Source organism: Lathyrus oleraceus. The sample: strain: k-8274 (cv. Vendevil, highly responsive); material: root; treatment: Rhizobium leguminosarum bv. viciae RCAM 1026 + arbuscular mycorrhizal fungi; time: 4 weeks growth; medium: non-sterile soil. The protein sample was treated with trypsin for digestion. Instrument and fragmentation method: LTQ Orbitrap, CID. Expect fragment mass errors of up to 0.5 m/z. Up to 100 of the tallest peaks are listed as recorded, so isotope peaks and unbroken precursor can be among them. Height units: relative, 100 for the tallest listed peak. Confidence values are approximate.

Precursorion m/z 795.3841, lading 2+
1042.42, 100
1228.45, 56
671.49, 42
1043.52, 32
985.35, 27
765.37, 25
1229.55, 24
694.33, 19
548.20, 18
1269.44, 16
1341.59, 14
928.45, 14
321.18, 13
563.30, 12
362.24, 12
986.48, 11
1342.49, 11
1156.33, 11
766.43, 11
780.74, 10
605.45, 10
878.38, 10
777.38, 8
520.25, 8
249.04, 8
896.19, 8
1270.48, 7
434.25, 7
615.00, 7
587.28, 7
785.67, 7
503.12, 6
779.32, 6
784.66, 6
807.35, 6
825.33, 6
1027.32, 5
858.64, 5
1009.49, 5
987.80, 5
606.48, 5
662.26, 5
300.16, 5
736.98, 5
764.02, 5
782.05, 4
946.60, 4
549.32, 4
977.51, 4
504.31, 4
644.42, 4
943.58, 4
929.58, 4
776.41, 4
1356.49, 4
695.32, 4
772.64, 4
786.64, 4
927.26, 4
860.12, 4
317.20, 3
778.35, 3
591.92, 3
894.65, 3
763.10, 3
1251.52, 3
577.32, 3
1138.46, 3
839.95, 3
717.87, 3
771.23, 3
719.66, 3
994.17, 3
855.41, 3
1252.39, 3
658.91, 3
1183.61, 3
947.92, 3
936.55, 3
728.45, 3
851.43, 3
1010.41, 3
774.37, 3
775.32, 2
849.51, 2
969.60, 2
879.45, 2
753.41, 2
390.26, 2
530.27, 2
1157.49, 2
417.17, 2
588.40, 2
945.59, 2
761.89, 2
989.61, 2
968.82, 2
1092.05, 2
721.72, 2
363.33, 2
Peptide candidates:
1. TFLWGGYAMEISSK (confidence 99%)
Mods: none; Share of listed intensity explained: 75%; Bond coverage: 11 of 13; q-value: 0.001; Taxon: Pisum sativum; Neutral mass: 1588.754 Da
What each peak is: 249.04 (b2), 321.18 (y3), 362.24 (b3), 363.33 (b3 isotope), 417.17 (y4-NH3), 434.25 (y4), 520.25 (a4), 530.27 (b4-H2O), 548.20 (b4), 549.32 (b4 isotope), 563.30 (y5), 577.32 (a5), 587.28 (b5-H2O), 588.40 (b5-H2O isotope), 605.45 (b5), 606.48 (b5 isotope), 662.26 (b6), 671.49 (y12++), 694.33 (y6), 695.32 (y6 isotope), 765.37 (y7), 766.43 (y7 isotope), 807.35 (b7-H2O), 825.33 (b7), 878.38 (b8-H2O), 879.45 (b8-H2O isotope), 928.45 (y8), 929.58 (y8 isotope), 985.35 (y9), 986.48 (y9 isotope), 1009.49 (b9-H2O), 1010.41 (b9-H2O isotope), 1027.32 (b9), 1042.42 (y10), 1043.52 (y10 isotope), 1138.46 (b10-H2O), 1156.33 (b10), 1157.49 (b10 isotope), 1228.45 (y11), 1229.55 (y11 isotope), 1251.52 (b11-H2O), 1252.39 (b11-H2O isotope), 1269.44 (b11), 1270.48 (b11 isotope), 1341.59 (y12), 1342.49 (y12 isotope), 1356.49 (b12)